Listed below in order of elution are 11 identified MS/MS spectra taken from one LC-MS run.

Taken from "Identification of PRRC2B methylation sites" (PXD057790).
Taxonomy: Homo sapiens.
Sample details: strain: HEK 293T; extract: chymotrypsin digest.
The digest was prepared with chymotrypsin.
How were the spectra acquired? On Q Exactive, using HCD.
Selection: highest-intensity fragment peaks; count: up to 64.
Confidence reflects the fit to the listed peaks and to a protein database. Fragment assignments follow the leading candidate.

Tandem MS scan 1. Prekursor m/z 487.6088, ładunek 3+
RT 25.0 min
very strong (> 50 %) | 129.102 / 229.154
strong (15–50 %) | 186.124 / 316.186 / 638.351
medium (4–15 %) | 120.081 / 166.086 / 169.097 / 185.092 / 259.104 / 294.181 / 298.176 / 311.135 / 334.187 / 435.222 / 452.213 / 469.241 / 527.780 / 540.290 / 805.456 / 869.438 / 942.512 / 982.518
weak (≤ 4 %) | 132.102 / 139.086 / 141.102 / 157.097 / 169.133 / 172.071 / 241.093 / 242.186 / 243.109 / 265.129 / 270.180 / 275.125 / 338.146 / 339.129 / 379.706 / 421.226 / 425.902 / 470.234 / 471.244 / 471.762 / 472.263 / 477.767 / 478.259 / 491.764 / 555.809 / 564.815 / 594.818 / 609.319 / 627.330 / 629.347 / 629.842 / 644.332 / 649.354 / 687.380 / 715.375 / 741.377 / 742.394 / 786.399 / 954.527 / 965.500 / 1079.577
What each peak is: 120.081 immonium F | 166.086 y1 | 169.097 b2-NH3 | 186.124 b2 | 294.181 y2 | 425.902 y11³⁺ | 471.762 y8²⁺ | 472.263 y8²⁺ iso1 | 527.780 b10²⁺ | 540.290 y9²⁺ | 629.842 y11-NH3²⁺ | 638.351 y11²⁺ | 805.456 y7 | 942.512 y8 | 1079.577 y9
Likeliest peptide: GKPVHHGVNQLKF
Match confidence: 0.99
Calculated monoisotopic mass: 1459.8048 Da
Mass error: -0.2 ppm
Explained intensity: 20%
Bonds covered: 7 of 12

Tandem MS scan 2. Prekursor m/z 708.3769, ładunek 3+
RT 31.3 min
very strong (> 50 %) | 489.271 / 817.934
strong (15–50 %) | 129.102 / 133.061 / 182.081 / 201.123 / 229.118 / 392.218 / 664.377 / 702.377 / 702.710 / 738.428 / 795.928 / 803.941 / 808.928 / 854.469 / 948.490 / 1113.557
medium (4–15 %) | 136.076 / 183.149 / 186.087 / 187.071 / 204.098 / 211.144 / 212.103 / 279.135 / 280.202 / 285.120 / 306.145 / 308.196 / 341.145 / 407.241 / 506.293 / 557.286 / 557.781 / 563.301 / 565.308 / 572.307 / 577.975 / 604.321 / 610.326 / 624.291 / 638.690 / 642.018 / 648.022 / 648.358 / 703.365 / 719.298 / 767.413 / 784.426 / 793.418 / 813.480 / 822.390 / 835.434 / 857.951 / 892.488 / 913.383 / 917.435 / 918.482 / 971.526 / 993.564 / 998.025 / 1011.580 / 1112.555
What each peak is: 136.076 immonium Y | 182.081 y1 | 211.144 b2-NH3 | 308.196 PPL internal | 392.218 y3 | 407.241 b7²⁺ | 489.271 y4 | 506.293 b9²⁺ | 572.307 y5-H2O | 624.291 PKC(+57.02)HT internal | 702.377 prec-H2O³⁺ | 702.710 prec-NH3³⁺ | 703.365 y12-H2O²⁺ | 767.413 b13²⁺ | 808.928 b14-H2O²⁺ | 813.480 b7 | 817.934 b14²⁺ | 857.951 b15-NH3²⁺ | 948.490 y16²⁺ | 971.526 b17²⁺ | 993.564 b9-H2O | 998.025 y17²⁺ | 1011.580 b9 | 1112.555 y9
Likeliest peptide: KVVGRC(+57.02)LPTPKC(+57.02)HTPPLY
Match confidence: 0.90
Calculated monoisotopic mass: 2122.1180 Da
Mass error: -4.3 ppm
Explained intensity: 44%
Bonds covered: 8 of 17

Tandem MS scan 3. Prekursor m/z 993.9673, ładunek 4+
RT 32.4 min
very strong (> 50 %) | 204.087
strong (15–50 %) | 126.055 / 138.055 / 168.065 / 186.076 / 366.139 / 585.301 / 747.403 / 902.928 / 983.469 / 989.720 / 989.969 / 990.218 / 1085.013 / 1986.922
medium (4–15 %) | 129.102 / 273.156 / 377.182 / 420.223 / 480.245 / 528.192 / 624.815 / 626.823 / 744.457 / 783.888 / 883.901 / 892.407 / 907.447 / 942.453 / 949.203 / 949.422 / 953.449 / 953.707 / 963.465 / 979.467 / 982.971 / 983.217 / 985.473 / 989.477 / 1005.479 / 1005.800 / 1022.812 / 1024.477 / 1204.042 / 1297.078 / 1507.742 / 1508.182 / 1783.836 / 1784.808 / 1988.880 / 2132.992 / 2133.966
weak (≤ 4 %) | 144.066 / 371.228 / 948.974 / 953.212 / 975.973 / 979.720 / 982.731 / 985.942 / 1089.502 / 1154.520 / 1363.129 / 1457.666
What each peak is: 480.245 b8²⁺ | 624.815 y10²⁺ | 626.823 b11²⁺ | 783.888 b14²⁺ | 902.928 y16²⁺ | 907.447 y7 | 942.453 b8-NH3 | 963.465 b17²⁺ | 979.720 y35⁴⁺ | 982.971 b18-H2O²⁺ | 983.469 b18-NH3²⁺ | 989.477 prec-H2O⁴⁺ | 989.720 prec-NH3⁴⁺ | 989.969 prec-NH3⁴⁺ iso1 | 990.218 prec-NH3⁴⁺ iso2 | 1005.479 y28³⁺ | 1022.812 b29³⁺ | 1024.477 y19²⁺ | 1085.013 b20²⁺ | 1154.520 y21²⁺ | 1204.042 y22²⁺ | 1297.078 y24²⁺ | 1363.129 b26²⁺ | 1986.922 prec²⁺
Likeliest peptide: GRRPQYSNPPVQGEVMEGADNQGAGEQGRPVRQNMY
Match confidence: 0.90
Calculated monoisotopic mass: 3971.8504 Da
Mass error: -2.6 ppm
Explained intensity: 35%
Bonds covered: 10 of 35

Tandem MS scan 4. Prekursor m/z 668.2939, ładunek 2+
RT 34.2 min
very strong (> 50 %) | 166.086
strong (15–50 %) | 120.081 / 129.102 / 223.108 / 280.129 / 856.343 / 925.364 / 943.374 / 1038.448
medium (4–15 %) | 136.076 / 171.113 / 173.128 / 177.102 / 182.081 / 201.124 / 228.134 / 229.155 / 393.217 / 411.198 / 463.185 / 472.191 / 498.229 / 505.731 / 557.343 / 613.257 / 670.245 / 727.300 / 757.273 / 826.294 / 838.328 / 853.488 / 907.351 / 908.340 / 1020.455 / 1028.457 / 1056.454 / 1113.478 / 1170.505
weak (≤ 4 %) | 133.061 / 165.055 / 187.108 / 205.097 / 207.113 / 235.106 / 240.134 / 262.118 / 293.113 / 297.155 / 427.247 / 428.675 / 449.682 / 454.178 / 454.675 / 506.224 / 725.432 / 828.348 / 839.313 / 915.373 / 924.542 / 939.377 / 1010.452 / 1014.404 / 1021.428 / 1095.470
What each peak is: 120.081 immonium F | 166.086 y1 | 171.113 LG internal | 173.128 SL-CO internal | 187.108 b2 | 201.124 SL internal | 205.097 y2-H2O | 223.108 y2 | 228.134 LGG internal | 262.118 y3-H2O | 280.129 y3 | 393.217 y4 | 411.198 b4 | 428.675 b8²⁺ | 463.185 b9-H2O²⁺ | 472.191 b9²⁺ | 498.229 b5 | 613.257 b6 | 727.300 b7 | 828.348 a8 | 838.328 b8-H2O | 839.313 b8-NH3 | 856.343 b8 | 925.364 b9-H2O | 943.374 b9 | 1028.457 a10 | 1038.448 b10-H2O | 1056.454 b10 | 1095.470 b11-H2O | 1113.478 b11 | 1170.505 b12
Likeliest peptide: VSSHSDNESLGGF
Match confidence: 0.99
Calculated monoisotopic mass: 1334.5739 Da
Mass error: -0.5 ppm
Explained intensity: 75%
Bonds covered: 10 of 12

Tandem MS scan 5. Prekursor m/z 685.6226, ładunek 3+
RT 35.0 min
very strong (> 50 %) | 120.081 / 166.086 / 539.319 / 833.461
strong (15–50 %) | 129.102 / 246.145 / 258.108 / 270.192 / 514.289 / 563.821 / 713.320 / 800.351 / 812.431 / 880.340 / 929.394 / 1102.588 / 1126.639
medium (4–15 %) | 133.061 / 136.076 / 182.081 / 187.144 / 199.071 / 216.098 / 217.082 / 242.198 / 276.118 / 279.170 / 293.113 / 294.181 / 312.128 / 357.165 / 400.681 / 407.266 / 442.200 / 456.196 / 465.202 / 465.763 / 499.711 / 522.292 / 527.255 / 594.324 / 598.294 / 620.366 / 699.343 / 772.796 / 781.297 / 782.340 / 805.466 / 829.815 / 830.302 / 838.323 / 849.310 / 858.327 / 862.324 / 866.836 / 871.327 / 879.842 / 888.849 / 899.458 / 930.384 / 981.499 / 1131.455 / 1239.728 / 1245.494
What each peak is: 120.081 immonium F | 166.086 y1 | 199.071 TD-H2O internal | 216.098 NT internal | 217.082 TD internal | 279.170 y2 | 357.165 b7²⁺ | 400.681 b8²⁺ | 456.196 b9-H2O²⁺ | 465.202 b9²⁺ | 499.711 b10-H2O²⁺ | 527.255 b5 | 598.294 b6 | 713.320 b7 | 772.796 b15-NH3²⁺ | 781.297 b15²⁺ | 782.340 b8-H2O | 800.351 b8 | 829.815 b16-NH3²⁺ | 838.323 b16²⁺ | 879.842 b17-H2O²⁺ | 880.340 b17-NH3²⁺ | 888.849 b17²⁺ | 929.394 b9 | 1131.455 b11 | 1245.494 b12
Likeliest peptide: GPRTDADSESDNSDNNTIF
Match confidence: 0.99
Calculated monoisotopic mass: 2053.8461 Da
Mass error: -0.1 ppm
Explained intensity: 46%
Bonds covered: 11 of 18

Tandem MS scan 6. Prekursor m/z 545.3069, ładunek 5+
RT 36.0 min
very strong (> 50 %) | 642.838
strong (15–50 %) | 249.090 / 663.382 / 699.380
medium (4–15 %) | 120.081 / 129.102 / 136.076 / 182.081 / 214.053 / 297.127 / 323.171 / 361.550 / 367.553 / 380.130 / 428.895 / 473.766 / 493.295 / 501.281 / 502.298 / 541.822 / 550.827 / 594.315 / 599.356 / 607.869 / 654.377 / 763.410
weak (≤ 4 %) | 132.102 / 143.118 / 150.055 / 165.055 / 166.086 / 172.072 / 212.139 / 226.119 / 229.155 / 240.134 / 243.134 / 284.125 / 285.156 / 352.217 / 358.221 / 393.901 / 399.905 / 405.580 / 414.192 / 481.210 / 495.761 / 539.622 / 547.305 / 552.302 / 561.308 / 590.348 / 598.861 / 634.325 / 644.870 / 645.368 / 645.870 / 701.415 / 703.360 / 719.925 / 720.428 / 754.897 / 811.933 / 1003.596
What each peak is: 136.076 immonium Y | 182.081 y1 | 226.119 PQ internal | 240.134 b2-H2O | 243.134 EI internal | 284.125 PGE internal | 323.171 PPQ internal | 367.553 b9³⁺ | 399.905 b10³⁺ | 428.895 y11³⁺ | 493.295 b8-H2O²⁺ | 501.281 y8²⁺ | 502.298 b8²⁺ | 541.822 b9-H2O²⁺ | 550.827 b9²⁺ | 590.348 b10-H2O²⁺ | 594.315 y10²⁺ | 599.356 b10²⁺ | 634.325 y11-NH3²⁺ | 642.838 y11²⁺ | 654.377 b11-H2O²⁺ | 663.382 b11²⁺ | 699.380 y12²⁺ | 719.925 b12²⁺ | 720.428 b12²⁺ iso1 | 754.897 y13-NH3²⁺ | 763.410 y13²⁺ | 811.933 y14²⁺ | 1003.596 b8
Likeliest peptide: EKKNKIVYPPQLPGEPRRPAEIY
Match confidence: 0.90
Calculated monoisotopic mass: 2721.4966 Da
Mass error: +0.5 ppm
Explained intensity: 64%
Bonds covered: 8 of 22

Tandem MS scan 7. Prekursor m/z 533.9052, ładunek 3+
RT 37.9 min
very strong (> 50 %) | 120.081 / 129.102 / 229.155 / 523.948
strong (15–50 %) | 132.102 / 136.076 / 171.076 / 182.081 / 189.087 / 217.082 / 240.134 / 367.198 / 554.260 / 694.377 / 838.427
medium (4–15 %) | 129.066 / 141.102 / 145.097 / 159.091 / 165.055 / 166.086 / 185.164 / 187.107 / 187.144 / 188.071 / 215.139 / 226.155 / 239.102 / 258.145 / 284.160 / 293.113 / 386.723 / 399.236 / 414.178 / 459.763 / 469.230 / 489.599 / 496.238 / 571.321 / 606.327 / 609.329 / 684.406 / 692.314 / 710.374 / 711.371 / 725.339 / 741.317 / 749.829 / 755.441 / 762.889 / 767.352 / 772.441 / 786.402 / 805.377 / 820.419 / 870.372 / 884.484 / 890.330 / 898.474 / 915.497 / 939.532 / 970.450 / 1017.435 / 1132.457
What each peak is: 120.081 immonium F | 136.076 immonium Y | 182.081 y1 | 189.087 a2 | 217.082 b2 | 239.102 y2 | 367.198 y3 | 414.178 FEH internal | 496.238 y4 | 554.260 y9²⁺ | 609.329 y5 | 692.314 y11²⁺ | 710.374 y6 | 741.317 y12-NH3²⁺ | 749.829 y12²⁺ | 890.330 b7 | 970.450 y8
Likeliest peptide: TDFEHMETIEKGY
Match confidence: 0.99
Calculated monoisotopic mass: 1598.6923 Da
Mass error: +0.9 ppm
Explained intensity: 29%
Bonds covered: 10 of 12

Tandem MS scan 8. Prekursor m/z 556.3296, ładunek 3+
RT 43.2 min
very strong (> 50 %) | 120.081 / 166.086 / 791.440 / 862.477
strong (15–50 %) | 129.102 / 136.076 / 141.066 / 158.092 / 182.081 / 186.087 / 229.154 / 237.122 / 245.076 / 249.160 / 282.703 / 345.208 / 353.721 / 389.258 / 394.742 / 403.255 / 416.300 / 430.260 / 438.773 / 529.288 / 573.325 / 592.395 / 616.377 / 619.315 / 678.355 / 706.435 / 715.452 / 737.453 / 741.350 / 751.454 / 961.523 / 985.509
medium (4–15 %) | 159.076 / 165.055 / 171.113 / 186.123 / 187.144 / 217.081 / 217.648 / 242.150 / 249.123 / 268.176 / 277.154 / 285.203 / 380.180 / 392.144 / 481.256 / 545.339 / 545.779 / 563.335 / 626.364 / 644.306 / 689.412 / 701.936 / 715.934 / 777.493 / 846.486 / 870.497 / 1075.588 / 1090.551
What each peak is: 120.081 immonium F | 166.086 y1 | 171.113 VA internal | 237.122 y2 | 242.150 GLA internal | 268.176 b2-NH3 | 285.203 b2 | 345.208 b6-NH3²⁺ | 353.721 b6²⁺ | 394.742 b7-NH3²⁺ | 403.255 b7²⁺ | 430.260 b8-NH3²⁺ | 438.773 b8²⁺ | 529.288 y10-H2O²⁺ | 563.335 y5 | 592.395 b5 | 678.355 y6 | 689.412 b6-NH3 | 706.435 b6 | 715.934 b13²⁺ | 751.454 b14²⁺ | 791.440 y7 | 862.477 y8 | 1075.588 y10
Likeliest peptide: KRPPINVAIDRGLAF
Match confidence: 0.99
Calculated monoisotopic mass: 1665.9679 Da
Mass error: -0.5 ppm
Explained intensity: 49%
Bonds covered: 9 of 14
Probably mixed in: NADEFEDMVAEKRL [z=3] - 186.087 b2 | 416.300 y3 | 545.339 y4 | 616.377 y5 | 846.486 y7 | 1090.551 y9

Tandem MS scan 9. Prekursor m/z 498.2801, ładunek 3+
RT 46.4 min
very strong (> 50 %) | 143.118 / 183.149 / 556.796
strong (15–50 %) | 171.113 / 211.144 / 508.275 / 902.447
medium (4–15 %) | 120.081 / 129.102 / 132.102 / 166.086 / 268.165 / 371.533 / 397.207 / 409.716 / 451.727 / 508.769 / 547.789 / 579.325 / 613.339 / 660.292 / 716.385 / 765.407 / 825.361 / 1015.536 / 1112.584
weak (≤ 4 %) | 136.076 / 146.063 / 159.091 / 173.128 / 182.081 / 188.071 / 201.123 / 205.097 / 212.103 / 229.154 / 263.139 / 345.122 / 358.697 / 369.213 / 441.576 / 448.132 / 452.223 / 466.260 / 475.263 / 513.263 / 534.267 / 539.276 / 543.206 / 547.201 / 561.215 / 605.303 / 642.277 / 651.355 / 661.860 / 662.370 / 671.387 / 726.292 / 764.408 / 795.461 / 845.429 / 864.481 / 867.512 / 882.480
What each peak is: 136.076 immonium Y | 143.118 a2 | 171.113 b2 | 182.081 y1 | 183.149 LP-CO internal | 211.144 LP internal | 268.165 b3 | 358.697 y6²⁺ | 397.207 PLGE internal | 441.576 y12³⁺ | 451.727 y8²⁺ | 508.275 y9²⁺ | 534.267 PLGEH internal | 547.789 y10-H2O²⁺ | 556.796 y10²⁺ | 579.325 y5 | 605.303 PLGEHA internal | 613.339 y11²⁺ | 661.860 y12²⁺ | 716.385 y6 | 845.429 y7 | 902.447 y8 | 1015.536 y9 | 1112.584 y10
Likeliest peptide: GLPLPLGEHAGRIY
Match confidence: 0.99
Calculated monoisotopic mass: 1491.8198 Da
Mass error: -0.9 ppm
Explained intensity: 75%
Bonds covered: 9 of 13

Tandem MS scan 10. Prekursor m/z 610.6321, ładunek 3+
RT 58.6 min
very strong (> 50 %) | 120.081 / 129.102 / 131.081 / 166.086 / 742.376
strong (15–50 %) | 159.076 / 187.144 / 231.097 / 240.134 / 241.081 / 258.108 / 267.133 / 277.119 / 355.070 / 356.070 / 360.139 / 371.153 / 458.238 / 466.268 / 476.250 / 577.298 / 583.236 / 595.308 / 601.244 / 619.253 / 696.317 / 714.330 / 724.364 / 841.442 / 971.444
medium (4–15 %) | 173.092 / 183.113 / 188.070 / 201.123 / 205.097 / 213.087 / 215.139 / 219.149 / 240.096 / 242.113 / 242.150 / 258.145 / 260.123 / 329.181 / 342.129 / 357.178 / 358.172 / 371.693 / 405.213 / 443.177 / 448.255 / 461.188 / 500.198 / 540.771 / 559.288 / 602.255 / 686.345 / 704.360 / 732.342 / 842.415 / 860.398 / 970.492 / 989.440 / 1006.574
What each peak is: 120.081 immonium F | 131.081 a2 | 159.076 b2 | 166.086 y1 | 173.092 AT internal | 187.144 TL-CO internal | 213.087 TE-H2O internal | 215.139 TL internal | 231.097 TE internal | 240.096 QE-H2O internal | 240.134 EK-H2O internal | 242.113 b3-H2O | 242.150 LQ internal | 258.108 QE internal | 258.145 EK internal | 260.123 b3 | 267.133 y2 | 277.119 FE internal | 329.181 EKA internal | 342.129 TEE-H2O internal | 357.178 QEV internal | 360.139 TEE internal | 371.153 b4-H2O | 371.693 y6²⁺ | 405.213 FEK internal | 448.255 y4-H2O | 461.188 TEET internal | 466.268 y4 | 476.250 FEKA internal | 500.198 b5-H2O | 540.771 y9-H2O²⁺ | 577.298 y5-H2O | 595.308 y5 | 601.244 b6-H2O | 619.253 b6 | 714.330 b7-H2O | 724.364 y6-H2O | 732.342 b7 | 742.376 y6 | 841.442 y7 | 860.398 b8 | 970.492 y8 | 989.440 b9
Likeliest peptide: SATEETLQEVFEKATF
Match confidence: 0.99
Calculated monoisotopic mass: 1828.8731 Da
Mass error: +0.8 ppm
Explained intensity: 75%
Bonds covered: 11 of 15

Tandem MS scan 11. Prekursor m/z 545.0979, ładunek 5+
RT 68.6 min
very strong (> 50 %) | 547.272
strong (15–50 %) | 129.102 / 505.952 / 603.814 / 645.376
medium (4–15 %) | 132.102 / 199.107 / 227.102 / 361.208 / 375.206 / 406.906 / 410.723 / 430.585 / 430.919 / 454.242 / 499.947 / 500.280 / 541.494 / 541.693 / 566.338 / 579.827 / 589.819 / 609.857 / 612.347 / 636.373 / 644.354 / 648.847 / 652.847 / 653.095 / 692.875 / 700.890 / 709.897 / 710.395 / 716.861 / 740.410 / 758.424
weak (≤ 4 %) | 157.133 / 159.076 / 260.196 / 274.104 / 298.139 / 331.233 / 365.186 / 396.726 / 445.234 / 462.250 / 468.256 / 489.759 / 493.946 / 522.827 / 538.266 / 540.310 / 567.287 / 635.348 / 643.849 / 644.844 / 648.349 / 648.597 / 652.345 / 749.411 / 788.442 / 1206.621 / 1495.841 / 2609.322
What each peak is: 132.102 y1 | 157.133 a2 | 159.076 AS internal | 199.107 PE-CO internal | 227.102 PE internal | 260.196 y2 | 274.104 SAD internal | 298.139 PEA internal | 331.233 y3 | 365.186 b11³⁺ | 375.206 b7²⁺ | 406.906 y11³⁺ | 410.723 b8²⁺ | 430.585 y12³⁺ | 430.919 y12³⁺ iso1 | 445.234 b9-H2O²⁺ | 454.242 b9²⁺ | 489.759 b10²⁺ | 505.952 y14³⁺ | 522.827 y9²⁺ | 538.266 b11-H2O²⁺ | 541.494 prec-H2O⁵⁺ | 541.693 prec-NH3⁵⁺ | 547.272 b11²⁺ | 566.338 y10²⁺ | 603.814 b12²⁺ | 609.857 y11²⁺ | 612.347 b6 | 636.373 y12-H2O²⁺ | 645.376 y12²⁺ | 652.345 b13²⁺ | 700.890 y13-H2O²⁺ | 709.897 y13²⁺ | 710.395 y13²⁺ iso1 | 716.861 b14²⁺ | 749.411 b7 | 758.424 y14²⁺ | 788.442 y7 | 1206.621 b12
Likeliest peptide: ALERAAHASADLPEASSKKAEKEAKL
Match confidence: 0.99
Calculated monoisotopic mass: 2720.4457 Da
Mass error: +2.7 ppm
Explained intensity: 75%
Bonds covered: 16 of 25